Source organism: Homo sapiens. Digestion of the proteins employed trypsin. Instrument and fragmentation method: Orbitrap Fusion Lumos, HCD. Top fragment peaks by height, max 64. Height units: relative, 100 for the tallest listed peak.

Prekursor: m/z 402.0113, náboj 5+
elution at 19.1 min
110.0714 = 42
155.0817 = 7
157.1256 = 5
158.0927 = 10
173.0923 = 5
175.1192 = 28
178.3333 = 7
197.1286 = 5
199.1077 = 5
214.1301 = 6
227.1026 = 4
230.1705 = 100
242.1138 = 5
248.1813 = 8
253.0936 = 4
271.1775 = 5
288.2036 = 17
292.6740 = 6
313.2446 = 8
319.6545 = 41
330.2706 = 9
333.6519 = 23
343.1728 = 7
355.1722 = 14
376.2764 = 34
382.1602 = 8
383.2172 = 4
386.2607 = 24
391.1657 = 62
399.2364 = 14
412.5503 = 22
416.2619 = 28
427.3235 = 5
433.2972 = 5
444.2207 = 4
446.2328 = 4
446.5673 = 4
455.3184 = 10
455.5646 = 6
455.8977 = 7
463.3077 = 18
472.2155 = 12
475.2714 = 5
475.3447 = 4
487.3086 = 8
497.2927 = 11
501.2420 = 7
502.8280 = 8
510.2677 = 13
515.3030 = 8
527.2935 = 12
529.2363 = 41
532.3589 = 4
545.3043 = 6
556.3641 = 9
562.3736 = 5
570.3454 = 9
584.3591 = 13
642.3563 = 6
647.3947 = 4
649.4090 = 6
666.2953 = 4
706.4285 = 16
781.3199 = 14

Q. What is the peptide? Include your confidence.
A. RGEEGHDPK(+229.16)EPEQLR
Certainty: 99%

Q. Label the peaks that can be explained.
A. 175.1192 = y1, 288.2036 = y2, 416.2619 = y3, 545.3043 = y4, 642.3563 = y5, 214.1301 = b2, 343.1728 = b3, 472.2155 = b4, 529.2363 = b5, 666.2953 = b6, 333.6519 = b6(2+), 781.3199 = b7, 391.1657 = b7(2+), 412.5503 = b9(3+), 455.5646 = b10(3+), 158.0927 = y1-NH3, 271.1775 = y2-NH3, 399.2364 = y3-NH3, 527.2935 = y4-H2O, 382.1602 = b7-H2O(2+), 444.2207 = a4, 501.2420 = a5, 199.1077 = int. EP-CO, 227.1026 = int. EP, 253.0936 = int. HD, 427.3235 = int. PK(+229.16)-CO, 455.3184 = int. PK(+229.16), 487.3086 = int. K(+229.16)E, 570.3454 = int. DPK(+229.16), 584.3591 = int. PK(+229.16)E, 110.0714 = H immonium, 230.1705 = whole tag, 455.8977 = b10(3+) isotope

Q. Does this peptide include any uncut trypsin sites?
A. The count is 2, after R1 and K9.

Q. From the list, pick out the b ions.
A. b2, b3, b4, b5, b6, b7, b9 and b10.